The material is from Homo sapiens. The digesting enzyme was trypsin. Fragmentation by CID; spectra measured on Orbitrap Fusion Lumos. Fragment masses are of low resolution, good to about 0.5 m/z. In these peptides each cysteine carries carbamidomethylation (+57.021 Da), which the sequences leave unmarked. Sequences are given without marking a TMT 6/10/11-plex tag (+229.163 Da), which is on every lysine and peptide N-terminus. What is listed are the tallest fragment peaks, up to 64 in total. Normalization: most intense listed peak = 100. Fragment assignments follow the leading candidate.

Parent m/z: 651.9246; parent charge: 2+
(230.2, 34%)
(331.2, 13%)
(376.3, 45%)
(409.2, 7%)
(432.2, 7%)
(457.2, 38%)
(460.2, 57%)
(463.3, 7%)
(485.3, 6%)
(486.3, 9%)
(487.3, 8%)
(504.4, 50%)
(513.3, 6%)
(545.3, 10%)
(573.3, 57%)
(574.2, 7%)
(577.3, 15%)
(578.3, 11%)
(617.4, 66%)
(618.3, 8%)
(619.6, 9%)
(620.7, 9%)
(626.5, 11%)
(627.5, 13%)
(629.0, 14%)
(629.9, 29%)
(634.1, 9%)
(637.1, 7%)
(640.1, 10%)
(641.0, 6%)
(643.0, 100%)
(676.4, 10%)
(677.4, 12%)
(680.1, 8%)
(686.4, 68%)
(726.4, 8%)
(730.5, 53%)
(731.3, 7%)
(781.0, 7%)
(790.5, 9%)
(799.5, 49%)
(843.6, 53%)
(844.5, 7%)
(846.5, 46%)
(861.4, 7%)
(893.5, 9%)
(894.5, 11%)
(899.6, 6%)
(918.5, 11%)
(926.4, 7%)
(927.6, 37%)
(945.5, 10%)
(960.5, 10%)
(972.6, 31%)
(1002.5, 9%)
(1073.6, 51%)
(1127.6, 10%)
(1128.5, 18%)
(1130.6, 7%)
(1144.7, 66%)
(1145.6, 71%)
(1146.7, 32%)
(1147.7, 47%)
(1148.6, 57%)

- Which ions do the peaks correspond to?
  y1+ +K (376.3) | y2+ +Q (504.4) | y3+ +L (617.4) | y4+ +L (730.5) | y5+ +L (843.6) | y6+ +E (972.6) | b1+ +T (331.2) | b2+ +E (460.2) | b3+ +L (573.3) | b4+ +L (686.4) | b5+ +L (799.5) | b6+ +Q (927.6) | y2-H2O+ (486.3) | a2+ (432.2) | a3+ (545.3) | a6+ (899.6) | prec-H2O++ (643.0) | b3+ 13C (574.2) | y3+ 13C (618.3) | y5+ 13C (844.5)

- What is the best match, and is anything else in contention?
  TELLLQK, probability 99%

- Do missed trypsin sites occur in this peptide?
  The peptide contains none.